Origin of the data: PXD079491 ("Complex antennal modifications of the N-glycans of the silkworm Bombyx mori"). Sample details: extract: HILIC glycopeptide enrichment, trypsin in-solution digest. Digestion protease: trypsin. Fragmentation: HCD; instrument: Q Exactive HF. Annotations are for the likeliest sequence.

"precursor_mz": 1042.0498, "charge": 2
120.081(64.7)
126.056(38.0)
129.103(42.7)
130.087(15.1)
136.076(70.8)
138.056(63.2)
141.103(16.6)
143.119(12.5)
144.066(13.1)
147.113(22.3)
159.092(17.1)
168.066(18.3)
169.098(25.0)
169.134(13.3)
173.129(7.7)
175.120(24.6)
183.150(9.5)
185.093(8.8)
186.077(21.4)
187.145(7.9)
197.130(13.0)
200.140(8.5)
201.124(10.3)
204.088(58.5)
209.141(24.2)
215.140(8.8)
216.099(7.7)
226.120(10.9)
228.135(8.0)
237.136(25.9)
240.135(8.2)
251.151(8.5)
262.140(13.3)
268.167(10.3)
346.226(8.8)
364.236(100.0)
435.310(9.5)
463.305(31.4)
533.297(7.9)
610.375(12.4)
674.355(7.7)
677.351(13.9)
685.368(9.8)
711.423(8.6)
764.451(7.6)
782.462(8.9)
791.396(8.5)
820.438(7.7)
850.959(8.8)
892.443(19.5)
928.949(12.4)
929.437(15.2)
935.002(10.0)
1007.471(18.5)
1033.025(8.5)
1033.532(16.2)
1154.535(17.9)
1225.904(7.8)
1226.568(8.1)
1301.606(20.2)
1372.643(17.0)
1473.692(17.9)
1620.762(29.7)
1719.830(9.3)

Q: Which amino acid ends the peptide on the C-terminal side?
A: Lysine, symbol K.

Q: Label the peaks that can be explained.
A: imm F at 120.081, y1-H2O at 129.103, y1-NH3 at 130.087, y1 at 147.113, TI-CO internal at 187.145, TI-H2O internal at 197.130, HV-CO internal at 209.141, TI internal at 215.140, TN internal at 216.099, HV internal at 237.136, LH internal at 251.151, y2 at 262.140, b3-H2O at 346.226, b3 at 364.236, a4 at 435.310, b4 at 463.305, y5 at 533.297, b5 at 610.375, y7 at 677.351, b6 at 711.423, b7-H2O at 764.451, b7 at 782.462, y8 at 791.396, y9 at 892.443, y17²⁺ at 928.949, y10 at 1007.471, prec-H2O²⁺ at 1033.025, prec-H2O²⁺ 13C at 1033.532, y11 at 1154.535, y12 at 1301.606, y13 at 1372.643, y14 at 1473.692, y15 at 1620.762, y16 at 1719.830

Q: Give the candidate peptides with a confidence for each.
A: LLHVFTAFFDTNGSGTIDK
Probability correct: 0.99
Runners-up: nothing close